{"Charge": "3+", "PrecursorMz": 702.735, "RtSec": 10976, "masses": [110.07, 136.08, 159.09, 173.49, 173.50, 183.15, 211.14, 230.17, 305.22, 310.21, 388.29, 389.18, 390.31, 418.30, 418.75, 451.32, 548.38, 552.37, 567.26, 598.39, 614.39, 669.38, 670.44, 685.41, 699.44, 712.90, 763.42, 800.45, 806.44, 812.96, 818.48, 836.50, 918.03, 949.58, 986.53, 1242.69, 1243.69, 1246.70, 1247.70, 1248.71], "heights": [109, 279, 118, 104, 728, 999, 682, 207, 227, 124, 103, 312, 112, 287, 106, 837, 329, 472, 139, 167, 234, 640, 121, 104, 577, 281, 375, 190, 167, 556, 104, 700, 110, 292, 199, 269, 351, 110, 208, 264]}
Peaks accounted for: 451.32 [y1 +K(tmtpro)], 552.37 [y2 +T], 699.44 [y3 +F], 836.50 [y4 +H], 418.75 [y4²⁺], 949.58 [y5 +I], 669.38 [y8²⁺ +PYQ], 712.90 [y9²⁺ +S], 763.42 [y10²⁺ +T], 812.96 [y11²⁺ +V], 918.03 [y13²⁺ +PI], 818.48 [y4-H2O], 183.15 [internal-IP-CO], 211.14 [internal-IP], 310.21 [internal-PIV], 389.18 [internal-PYQ], 110.07 [imm(H)], 136.08 [imm(Y)], 305.22 [intact tag]
Peptide matches:
1) TGIPIVTSPYQIHFTK(tmtpro)	near certain
Modified residues: a TMTpro tag on K16
Formula: C93[13C]7H157N21[15N]2O26
Intensity explained: 63%
Organism: Bos taurus
Observed mass: 2105.183 Da
Stretches of unproven order: T1-I3, P4-I5, P9-Q11

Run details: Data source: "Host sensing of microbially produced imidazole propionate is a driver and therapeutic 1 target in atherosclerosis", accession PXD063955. Source organism: Mus musculus. Proteolysis: trypsin. Spectra were recorded on Orbitrap Fusion using HCD fragmentation.